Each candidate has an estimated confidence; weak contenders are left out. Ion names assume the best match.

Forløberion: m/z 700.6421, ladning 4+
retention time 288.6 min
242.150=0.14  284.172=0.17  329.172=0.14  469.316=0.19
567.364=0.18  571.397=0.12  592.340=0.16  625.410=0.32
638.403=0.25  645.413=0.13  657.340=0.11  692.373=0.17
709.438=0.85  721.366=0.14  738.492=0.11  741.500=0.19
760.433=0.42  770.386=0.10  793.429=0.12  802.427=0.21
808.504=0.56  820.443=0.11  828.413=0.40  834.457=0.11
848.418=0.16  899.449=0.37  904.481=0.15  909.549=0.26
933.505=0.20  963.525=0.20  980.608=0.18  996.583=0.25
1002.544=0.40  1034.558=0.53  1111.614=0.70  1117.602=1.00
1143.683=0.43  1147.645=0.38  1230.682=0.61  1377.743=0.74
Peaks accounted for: 242.150 [b(2)] | 284.172 [y(2)] | 567.364 [y(5)] | 638.403 [y(6)] | 709.438 [y(7)] | 808.504 [y(8)] | 909.549 [y(9)] | 996.583 [y(10)] | 1034.558 [b(10)] | 1111.614 [y(11)] | 1147.645 [b(11)]
Suggested sequence: IQTLVGDAHVLGALSGGVDSTVAAALVHK
Conf.: good, 90%
Calculated mass: 2798.5290 Da
Intensity explained: 36%
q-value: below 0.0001
Observed mass: 2798.539 Da
Order not fixed by the main ion series: I1-Q2, T3-V10, G12-V18, A25-V27, H28-K29

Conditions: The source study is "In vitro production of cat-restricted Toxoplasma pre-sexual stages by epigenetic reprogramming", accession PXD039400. Species listed for the study: Homo sapiens and Toxoplasma gondii RH. Digestion protease: trypsin. Instrument for these spectra: Q Exactive HF.